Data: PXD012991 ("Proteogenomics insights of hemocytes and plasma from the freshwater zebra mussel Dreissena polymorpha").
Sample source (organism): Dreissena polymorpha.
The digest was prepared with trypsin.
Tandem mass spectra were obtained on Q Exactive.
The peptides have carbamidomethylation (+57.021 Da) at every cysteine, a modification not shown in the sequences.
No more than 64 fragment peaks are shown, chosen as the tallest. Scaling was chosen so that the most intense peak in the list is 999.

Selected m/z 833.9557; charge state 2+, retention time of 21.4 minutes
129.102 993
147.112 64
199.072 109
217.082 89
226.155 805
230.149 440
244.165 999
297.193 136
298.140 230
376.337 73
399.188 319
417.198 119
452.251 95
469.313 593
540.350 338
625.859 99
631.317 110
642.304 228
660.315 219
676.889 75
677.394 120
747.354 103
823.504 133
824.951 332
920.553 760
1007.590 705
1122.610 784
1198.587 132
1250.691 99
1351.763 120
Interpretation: ESVTKDSPPSVAPKPK
How sure: high, 99%
Theoretical neutral mass: 1665.8938 Da
Share of listed intensity explained: 96%
Bonds covered: 11 of 15
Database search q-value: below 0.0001
From protein: Ras GTPase-activating-like protein IQGAP1 (DPMN_106592, A0A9D4K591)
Taxon: Dreissena polymorpha
Precursor neutral mass: 1665.897 Da
Annotated peaks: 244.165 is y2, 129.102 is y1-H2O, 226.155 is y2-H2O, 1122.610 is y11, 920.553 is y9, 1007.590 is y10, 469.313 is y4, 230.149 is internal TK, 540.350 is y5, 824.951 is prec-H2O 2+, 399.188 is b4-H2O, 298.140 is b3-H2O, 642.304 is b6-H2O, 660.315 is b6, 297.193 is internal APK, 823.504 is y8, 1198.587 is b12, 1351.763 is y13, 417.198 is b4, 199.072 is b2-H2O, 747.354 is b7, 625.859 is y12 2+, 1250.691 is y12, 452.251 is internal PPSVA, 217.082 is b2, 147.112 is y1